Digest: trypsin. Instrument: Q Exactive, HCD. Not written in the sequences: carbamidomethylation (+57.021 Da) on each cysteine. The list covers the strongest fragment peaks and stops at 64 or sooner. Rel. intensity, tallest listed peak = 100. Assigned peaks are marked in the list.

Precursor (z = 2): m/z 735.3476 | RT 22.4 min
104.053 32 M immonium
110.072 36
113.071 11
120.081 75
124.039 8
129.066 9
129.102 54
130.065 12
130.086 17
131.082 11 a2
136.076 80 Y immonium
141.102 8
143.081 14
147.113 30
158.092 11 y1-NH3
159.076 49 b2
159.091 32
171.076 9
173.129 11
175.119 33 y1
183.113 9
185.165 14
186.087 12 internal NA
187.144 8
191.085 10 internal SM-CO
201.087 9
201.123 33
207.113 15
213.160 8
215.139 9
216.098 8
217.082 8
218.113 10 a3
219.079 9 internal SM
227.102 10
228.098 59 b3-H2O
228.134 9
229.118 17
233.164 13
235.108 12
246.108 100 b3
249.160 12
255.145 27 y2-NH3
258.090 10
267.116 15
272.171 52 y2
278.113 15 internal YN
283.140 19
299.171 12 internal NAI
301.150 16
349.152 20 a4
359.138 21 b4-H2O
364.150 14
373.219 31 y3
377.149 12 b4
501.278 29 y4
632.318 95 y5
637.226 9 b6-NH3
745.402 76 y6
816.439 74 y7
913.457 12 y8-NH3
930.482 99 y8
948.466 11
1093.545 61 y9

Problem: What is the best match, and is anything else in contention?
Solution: TGSMYNAIMQTPR
Assignment confidence: firm, 99%

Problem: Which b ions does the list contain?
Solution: b2, b3 and b4.

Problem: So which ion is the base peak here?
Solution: Ion: b3. m/z: 246.108. Corresponds to the first 3 residues (TGS), charge 1+.

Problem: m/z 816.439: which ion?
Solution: At m/z 816.439: y7, corresponding to the last 7 residues (AIMQTPR), charge 1+.

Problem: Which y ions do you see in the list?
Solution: y1, y2, y3, y4, y5, y6, y7, y8 and y9.